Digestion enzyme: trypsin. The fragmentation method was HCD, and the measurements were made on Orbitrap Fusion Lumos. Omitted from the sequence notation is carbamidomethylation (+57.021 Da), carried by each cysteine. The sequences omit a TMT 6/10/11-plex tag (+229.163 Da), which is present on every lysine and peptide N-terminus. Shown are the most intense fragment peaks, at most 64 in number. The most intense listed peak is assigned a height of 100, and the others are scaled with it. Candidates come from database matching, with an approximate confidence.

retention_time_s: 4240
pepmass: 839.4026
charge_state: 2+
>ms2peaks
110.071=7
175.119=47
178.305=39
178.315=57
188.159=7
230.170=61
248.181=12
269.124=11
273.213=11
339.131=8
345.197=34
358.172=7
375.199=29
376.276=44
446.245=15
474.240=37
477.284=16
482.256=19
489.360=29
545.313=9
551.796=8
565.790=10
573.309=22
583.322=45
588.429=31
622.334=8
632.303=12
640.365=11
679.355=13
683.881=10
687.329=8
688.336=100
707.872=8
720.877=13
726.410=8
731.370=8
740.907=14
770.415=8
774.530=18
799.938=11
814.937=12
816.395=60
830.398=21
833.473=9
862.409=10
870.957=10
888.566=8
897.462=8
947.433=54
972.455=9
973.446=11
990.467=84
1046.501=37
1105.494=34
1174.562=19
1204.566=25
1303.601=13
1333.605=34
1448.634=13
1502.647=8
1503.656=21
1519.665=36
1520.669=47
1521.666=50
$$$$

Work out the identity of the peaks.
175.119 is y1 | 375.199 is y3 | 632.303 is y5 | 731.370 is y6 | 862.409 is y7 | 990.467 is y8 | 1105.494 is y9 | 1204.566 is y10 | 1333.605 is y11 | 345.197 is b1 | 474.240 is b2 | 573.309 is b3 | 688.336 is b4 | 816.395 is b5 | 947.433 is b6 | 1046.501 is b7 | 1174.562 is b8 | 1303.601 is b9 | 358.172 is y3-NH3 | 972.455 is y8-H2O | 973.446 is y8-NH3 | 446.245 is a2 | 545.313 is a3 | 830.398 is prec-H2O^2+ | 230.170 is whole tag

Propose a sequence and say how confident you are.
DEVDQMVQEAER
Match probability: 99%
Not ruled out: none

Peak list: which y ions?
y1, y3, y5, y6, y7, y8, y9, y10 and y11.

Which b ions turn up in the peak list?
b1, b2, b3, b4, b5, b6, b7, b8 and b9.

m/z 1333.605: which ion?
m/z 1333.605 is labelled y11, which refers to the last 11 residues (EVDQMVQEAER), charge 1+.

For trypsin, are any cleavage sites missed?
No missed cleavages.